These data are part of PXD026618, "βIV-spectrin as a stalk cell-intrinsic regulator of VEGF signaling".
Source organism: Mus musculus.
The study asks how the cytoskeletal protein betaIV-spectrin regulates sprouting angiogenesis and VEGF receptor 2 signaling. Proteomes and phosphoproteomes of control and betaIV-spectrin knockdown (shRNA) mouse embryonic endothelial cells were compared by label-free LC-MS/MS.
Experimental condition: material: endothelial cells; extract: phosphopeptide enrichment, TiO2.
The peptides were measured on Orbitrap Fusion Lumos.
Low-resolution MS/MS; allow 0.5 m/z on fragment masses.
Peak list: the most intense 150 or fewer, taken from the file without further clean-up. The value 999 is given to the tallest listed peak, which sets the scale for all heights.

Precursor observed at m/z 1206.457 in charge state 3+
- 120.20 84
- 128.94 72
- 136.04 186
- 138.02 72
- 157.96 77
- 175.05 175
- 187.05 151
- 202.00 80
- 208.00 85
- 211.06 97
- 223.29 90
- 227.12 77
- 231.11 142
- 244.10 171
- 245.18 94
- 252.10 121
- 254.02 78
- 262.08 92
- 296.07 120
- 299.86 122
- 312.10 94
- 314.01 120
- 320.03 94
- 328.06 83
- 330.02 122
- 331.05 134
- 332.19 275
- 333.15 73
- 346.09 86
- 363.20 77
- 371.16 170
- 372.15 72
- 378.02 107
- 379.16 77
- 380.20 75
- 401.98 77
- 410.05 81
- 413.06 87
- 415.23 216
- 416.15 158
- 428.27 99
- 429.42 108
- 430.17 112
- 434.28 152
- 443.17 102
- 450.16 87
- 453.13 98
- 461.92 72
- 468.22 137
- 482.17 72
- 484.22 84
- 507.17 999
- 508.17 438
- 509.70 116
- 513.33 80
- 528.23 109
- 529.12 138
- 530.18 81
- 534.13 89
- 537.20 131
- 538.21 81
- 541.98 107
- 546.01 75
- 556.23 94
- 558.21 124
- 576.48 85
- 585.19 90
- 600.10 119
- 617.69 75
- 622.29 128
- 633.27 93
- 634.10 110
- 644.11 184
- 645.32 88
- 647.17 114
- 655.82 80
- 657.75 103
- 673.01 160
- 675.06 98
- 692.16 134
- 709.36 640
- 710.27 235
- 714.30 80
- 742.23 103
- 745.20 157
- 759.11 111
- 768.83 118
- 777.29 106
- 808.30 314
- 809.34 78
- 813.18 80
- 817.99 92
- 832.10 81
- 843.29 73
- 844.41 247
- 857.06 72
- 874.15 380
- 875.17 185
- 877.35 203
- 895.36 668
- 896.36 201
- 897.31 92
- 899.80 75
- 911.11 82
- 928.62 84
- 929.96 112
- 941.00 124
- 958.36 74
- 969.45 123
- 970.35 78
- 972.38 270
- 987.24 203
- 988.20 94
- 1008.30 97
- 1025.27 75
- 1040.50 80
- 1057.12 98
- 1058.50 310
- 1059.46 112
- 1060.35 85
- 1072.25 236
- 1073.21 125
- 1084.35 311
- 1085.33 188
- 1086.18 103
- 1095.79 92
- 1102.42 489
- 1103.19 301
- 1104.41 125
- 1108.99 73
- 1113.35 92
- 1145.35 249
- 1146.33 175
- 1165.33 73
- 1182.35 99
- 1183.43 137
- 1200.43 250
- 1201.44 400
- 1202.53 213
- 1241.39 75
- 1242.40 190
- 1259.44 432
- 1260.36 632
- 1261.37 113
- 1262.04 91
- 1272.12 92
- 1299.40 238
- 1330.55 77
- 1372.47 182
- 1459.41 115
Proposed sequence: RSSS(ph)EDDDLDVES(ph)DFDDASINSYSVSDGSTSR (prob. 35%) or RSSS(ph)EDDDLDVESDFDDAS(ph)INSYSVSDGSTSR (prob. 25%) or RSS(ph)SEDDDLDVES(ph)DFDDASINSYSVSDGSTSR (prob. 15%) or RSS(ph)SEDDDLDVESDFDDAS(ph)INSYSVSDGSTSR (prob. 10%)
The site of the modification is ambiguous.
Protein: Chromodomain-helicase-DNA-binding protein 4 (Chd4, Q6PDQ2)
Observed mass: 3616.349 Da
Assignments for the first candidate:
ion	m/z
y5	507.17
y9	895.36
y7	709.36
b10-H3PO4	1102.42
y5 isotope	508.17
y12	1259.44
b11-H3PO4	1201.44
b8-H3PO4	874.15
y8	808.30
y10	1058.50
b8	972.38
y11	1145.35
b11	1299.40
y7 isotope	710.27
b11-H3PO4 isotope	1202.53
b16++ or b9-H3PO4	987.24
y9-H2O	877.35
y9 isotope	896.36
immonium Y	136.04
b8-H3PO4 isotope	875.17
b6-H3PO4	644.11
y13	1372.47
y1	175.05
y11 isotope	1146.33
b2	244.10
b5-H3PO4	529.12
b3	331.05
y6	622.29
b5++ or b3-NH3	314.01
y10 isotope	1059.46
b6	742.23
b10-H2O	1182.35
y2	262.08
y4	450.16
immonium F	120.20
y5++	254.02
y8 isotope	809.34
b12-H3PO4	1330.55
b2-NH3	227.12
y3	363.20
y1-NH3	157.96
y12-H2O	1241.39
b7	857.06
a1	128.94